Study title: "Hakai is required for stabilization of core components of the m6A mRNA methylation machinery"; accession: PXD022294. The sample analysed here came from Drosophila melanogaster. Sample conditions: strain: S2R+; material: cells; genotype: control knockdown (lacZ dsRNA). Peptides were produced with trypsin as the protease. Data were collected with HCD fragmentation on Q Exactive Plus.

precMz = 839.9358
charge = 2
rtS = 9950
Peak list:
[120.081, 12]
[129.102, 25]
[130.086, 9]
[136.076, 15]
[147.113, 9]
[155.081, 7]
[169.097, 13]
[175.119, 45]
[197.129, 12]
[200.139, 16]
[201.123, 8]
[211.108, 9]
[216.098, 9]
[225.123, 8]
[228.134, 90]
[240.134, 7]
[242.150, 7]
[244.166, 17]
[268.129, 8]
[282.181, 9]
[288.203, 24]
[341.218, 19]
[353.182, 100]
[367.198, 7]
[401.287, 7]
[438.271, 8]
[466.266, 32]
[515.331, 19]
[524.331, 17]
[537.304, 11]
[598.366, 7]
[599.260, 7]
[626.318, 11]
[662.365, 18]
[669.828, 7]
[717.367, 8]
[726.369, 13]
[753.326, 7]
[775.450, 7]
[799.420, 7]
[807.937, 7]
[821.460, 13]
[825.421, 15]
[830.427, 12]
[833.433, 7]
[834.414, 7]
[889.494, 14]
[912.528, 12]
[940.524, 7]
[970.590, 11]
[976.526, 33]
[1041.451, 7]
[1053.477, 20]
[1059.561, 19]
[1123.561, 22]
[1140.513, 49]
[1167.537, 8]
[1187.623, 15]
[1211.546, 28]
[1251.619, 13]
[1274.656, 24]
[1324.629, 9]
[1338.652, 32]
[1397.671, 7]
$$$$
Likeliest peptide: LNLSQM[Oxidation]SNLM[Oxidation]NLLR, probability 0.99
Modifications: oxidation on M6 and oxidation on M10; Precursor error: +1.7 ppm; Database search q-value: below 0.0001; Protein's organism: Drosophila melanogaster; Observed mass: 1677.857 Da
Identified fragments: 175.119 y_1; 200.139 a_2; 211.108 b_2-NH3; 228.134 b_2; 288.203 y_2; 341.218 b_3; 401.287 y_3; 515.331 y_4; 598.366 y_5-CH4SO; 626.318 y_10++; 662.365 y_5; 669.828 y_11++; 717.367 y_12-H2O++; 726.369 y_12++; 775.450 y_6; 807.937 prec-CH4SO++; 889.494 y_7; 912.528 y_8-CH4SO; 976.526 y_8; 1059.561 y_9-CH4SO; 1123.561 y_9; 1187.623 y_10-CH4SO; 1251.619 y_10; 1274.656 y_11-CH4SO; 1338.652 y_11